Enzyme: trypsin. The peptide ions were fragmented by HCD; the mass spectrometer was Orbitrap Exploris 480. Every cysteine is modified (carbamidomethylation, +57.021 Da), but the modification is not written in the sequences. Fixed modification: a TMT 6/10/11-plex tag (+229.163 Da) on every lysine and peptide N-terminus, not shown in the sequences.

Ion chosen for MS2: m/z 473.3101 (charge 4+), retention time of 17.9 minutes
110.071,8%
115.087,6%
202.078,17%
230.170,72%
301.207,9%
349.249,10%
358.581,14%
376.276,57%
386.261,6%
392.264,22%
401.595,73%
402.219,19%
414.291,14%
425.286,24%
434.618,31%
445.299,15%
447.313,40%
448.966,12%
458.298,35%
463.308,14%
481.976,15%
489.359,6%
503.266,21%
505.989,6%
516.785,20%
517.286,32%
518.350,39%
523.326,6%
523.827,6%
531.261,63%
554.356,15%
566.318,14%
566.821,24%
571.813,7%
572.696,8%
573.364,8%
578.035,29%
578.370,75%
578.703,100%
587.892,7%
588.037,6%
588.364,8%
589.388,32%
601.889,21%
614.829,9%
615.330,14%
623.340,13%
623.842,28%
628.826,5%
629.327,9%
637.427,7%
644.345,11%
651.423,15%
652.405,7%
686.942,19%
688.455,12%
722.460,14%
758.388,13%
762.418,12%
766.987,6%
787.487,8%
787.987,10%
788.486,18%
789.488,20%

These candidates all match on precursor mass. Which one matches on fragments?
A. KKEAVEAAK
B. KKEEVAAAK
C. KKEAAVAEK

Choice B, KKEEVAAAK. Ion matches (b and y): 9 for A, 15 for B and 3 for C.

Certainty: 99%
Annotation: 401.595 [b4+++], 230.170 [tag ion], 376.276 [y1], 447.313 [y2], 518.350 [y3], 458.298 [b6+++], 589.388 [y4], 434.618 [b5+++], 601.889 [b4++], 686.942 [b6++], 481.976 [b7+++], 651.423 [b5++], 358.581 [b3+++], 722.460 [b7++], 688.455 [y5], 652.405 [y8++]